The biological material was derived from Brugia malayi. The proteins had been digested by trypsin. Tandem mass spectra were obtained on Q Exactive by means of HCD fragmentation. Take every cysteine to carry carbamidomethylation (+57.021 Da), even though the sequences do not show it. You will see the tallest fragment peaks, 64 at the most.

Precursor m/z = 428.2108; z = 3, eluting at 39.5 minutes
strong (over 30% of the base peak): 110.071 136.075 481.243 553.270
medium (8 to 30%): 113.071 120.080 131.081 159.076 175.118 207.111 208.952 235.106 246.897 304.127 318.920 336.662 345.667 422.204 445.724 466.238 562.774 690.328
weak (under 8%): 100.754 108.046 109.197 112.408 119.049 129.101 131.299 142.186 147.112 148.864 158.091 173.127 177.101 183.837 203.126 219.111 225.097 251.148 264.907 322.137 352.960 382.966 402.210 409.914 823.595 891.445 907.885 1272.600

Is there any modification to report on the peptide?
Nope.

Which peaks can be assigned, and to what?
y1 175.118
y4 466.238
y5 553.270
y6 690.328
y6 2+ 345.667
y7 2+ 402.210
y8 2+ 445.724
y9 2+ 481.243
y10 2+ 562.774
b2 159.076
b3 322.137
y1-NH3 158.091
y6-H2O 2+ 336.662
b3-H2O 304.127
a2 131.081
parent-H2O 3+ 422.204
internal YA-CO 207.111
internal HS 225.097
internal YA 235.106
internal IH 251.148
immonium H 110.071
immonium F 120.080
immonium Y 136.075

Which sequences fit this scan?
GTYASIHSSGFR, 99%

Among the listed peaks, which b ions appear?
b2 and b3.

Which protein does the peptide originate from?
RNA helicase (bma-hel-1, A0A0K0IYM5), residues 34 to 45.

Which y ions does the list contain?
y1, y4, y5, y6, y7, y8, y9 and y10.